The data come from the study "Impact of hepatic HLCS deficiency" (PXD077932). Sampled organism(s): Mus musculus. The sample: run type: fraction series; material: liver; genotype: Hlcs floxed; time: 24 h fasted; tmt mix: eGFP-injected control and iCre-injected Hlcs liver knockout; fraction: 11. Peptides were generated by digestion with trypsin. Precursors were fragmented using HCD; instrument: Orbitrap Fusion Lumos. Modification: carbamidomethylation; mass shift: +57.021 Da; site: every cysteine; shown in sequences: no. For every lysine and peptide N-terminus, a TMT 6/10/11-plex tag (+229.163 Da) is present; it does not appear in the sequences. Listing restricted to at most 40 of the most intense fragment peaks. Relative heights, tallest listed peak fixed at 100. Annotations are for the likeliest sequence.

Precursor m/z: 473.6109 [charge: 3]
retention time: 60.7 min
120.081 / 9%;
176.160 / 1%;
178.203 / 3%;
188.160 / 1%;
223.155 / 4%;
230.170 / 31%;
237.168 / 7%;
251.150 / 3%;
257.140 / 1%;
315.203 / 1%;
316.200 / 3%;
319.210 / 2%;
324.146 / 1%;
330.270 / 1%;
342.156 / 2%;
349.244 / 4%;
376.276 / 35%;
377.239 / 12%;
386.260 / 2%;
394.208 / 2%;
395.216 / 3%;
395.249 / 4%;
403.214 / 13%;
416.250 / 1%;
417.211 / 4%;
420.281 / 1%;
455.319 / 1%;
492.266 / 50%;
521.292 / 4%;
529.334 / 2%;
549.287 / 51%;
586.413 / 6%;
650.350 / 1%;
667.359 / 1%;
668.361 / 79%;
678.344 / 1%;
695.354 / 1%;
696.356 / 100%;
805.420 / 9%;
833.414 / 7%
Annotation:
y1	376.276
y2²⁺	237.168
y3	586.413
b1	377.239
b2	492.266
b3	549.287
b4	696.356
b5	833.414
b5²⁺	417.211
y2-H2O	455.319
b4-H2O	678.344
a1	349.244
a3	521.292
a4	668.361
a5	805.420
internal HL-CO	223.155
internal HL	251.150
internal GFH	342.156
immonium F	120.081
intact tag	230.170
Best hit: FN(+0.98)GFHLPK
Assignment confidence: 99%
Mods: deamidation on N2; Formula: C63[13C]8H105N13[15N]2O15; Theoretical neutral mass: 1417.8124 Da; Bond coverage: 7 of 7; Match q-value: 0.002; Organism: Mus musculus; Precursor neutral mass: 1417.811 Da